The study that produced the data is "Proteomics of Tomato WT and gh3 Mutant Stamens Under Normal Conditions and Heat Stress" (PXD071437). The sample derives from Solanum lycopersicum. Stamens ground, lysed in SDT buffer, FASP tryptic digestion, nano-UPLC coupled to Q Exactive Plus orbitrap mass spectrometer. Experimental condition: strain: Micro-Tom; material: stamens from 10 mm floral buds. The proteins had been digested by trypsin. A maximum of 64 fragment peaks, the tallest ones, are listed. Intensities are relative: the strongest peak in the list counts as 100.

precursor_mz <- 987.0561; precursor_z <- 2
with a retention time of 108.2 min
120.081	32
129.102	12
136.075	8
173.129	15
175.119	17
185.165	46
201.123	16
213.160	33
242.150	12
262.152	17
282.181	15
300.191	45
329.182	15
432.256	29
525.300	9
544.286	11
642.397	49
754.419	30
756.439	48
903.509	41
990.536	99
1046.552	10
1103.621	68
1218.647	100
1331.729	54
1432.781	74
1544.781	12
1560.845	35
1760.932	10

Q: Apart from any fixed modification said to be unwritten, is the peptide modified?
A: None.

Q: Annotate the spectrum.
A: imm F (120.081) | int SL-CO (173.129) | y1 (175.119) | a2 (185.165) | int SL (201.123) | b2 (213.160) | int LQ (242.150) | y2 (262.152) | b3-H2O (282.181) | b3 (300.191) | int SLQ (329.182) | y4 (432.256) | y6 (642.397) | y7 (756.439) | y8 (903.509) | y9 (990.536) | y10 (1103.621) | y11 (1218.647) | b12 (1331.729) | y13 (1432.781) | y14 (1560.845) | y16 (1760.932)

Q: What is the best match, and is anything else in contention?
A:
  LVSLQTLDLSFNPLGLSR (confidence 99%)

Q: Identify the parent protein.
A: non-specific serine/threonine protein kinase (A0A3Q7F740), residues 374 to 391.